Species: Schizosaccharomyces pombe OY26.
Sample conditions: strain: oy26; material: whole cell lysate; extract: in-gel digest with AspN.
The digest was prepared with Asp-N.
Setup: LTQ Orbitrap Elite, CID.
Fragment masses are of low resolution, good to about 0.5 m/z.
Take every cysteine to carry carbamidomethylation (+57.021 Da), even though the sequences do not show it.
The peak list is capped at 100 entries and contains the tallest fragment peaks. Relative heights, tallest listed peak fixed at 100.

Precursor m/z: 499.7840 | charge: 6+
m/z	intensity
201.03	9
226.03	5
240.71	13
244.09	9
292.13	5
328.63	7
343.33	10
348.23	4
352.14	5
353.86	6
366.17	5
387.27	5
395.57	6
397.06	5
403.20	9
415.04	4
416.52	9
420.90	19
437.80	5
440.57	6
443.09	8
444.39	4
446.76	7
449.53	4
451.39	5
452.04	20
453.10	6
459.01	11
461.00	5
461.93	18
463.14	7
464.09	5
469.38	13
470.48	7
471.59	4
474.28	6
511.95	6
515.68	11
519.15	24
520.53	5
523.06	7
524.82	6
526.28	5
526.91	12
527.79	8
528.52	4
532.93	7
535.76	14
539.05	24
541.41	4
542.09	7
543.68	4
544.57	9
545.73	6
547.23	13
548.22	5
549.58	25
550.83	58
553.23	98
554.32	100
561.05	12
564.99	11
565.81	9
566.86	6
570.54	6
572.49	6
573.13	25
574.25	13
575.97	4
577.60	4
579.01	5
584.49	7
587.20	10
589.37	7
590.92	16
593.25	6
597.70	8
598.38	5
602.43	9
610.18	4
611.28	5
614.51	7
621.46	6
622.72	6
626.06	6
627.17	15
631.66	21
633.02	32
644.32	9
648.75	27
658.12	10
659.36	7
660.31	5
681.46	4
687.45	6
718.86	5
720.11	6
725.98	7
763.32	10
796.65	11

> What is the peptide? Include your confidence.
DIHSPRVPPVSEFKERIDAIVKHVPK (very high)

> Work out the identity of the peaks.
201.03 = a2 | 240.71 = y4^2 | 244.09 = y2 | 343.33 = y3 | 366.17 = b3 | 403.20 = b7^2 | 452.04 = b8^2 | 633.02 = y16^3 | 658.12 = b12^2

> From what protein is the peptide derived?
Probable 5-methyltetrahydropteroyltriglutamate--homocysteine methyltransferase (met26, Q9UT19), residues 701 to 726.

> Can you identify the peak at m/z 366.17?
m/z 366.17: b3, the first 3 residues (DIH), charge 1+.

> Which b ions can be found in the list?
b3, b7, b8 and b12.

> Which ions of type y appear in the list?
y2, y3, y4 and y16.